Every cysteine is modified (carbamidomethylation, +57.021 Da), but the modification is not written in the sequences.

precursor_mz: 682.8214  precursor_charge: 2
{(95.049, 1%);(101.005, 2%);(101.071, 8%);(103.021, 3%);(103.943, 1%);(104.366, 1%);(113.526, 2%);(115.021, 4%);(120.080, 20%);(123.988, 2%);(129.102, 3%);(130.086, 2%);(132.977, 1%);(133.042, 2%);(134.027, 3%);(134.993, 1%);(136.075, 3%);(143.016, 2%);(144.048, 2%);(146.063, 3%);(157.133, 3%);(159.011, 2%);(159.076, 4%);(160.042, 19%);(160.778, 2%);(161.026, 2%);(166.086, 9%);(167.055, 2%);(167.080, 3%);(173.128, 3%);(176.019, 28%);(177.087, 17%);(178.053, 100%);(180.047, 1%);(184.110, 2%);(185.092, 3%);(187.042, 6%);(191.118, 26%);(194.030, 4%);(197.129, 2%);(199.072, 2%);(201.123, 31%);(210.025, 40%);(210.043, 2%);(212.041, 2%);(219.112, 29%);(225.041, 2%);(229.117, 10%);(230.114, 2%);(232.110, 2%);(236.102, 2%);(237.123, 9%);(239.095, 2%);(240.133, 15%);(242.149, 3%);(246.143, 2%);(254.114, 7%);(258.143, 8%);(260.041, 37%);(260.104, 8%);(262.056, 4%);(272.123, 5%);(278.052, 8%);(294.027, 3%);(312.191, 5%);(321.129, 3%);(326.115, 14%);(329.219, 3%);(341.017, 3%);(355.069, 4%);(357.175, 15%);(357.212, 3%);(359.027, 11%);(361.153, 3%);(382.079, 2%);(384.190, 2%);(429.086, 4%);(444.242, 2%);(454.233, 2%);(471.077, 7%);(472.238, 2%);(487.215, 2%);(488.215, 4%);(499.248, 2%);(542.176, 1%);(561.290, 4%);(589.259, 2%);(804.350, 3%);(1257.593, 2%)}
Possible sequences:
#1 DIQMTQSPSSLSA | 0.70
Precursor neutral mass: 1363.628 Da
Peak annotations:
201.123 → a2
177.087 → y2
357.175 → b3
229.117 → b2
101.071 → imm(Q)
488.215 → b4
561.290 → y6
159.076 → y2-H2O
804.350 → b7
589.259 → b5

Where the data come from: Sample species: Mus musculus. Conditions of this sample: strain: C57BL/6J; material: testis; time: 8 weeks of age; extract: calmodulin immunoprecipitation eluate. Enzyme used for proteolysis: trypsin. Mass spectrometer: Q Exactive HF. Note that fragments of known charge are reported as if singly charged.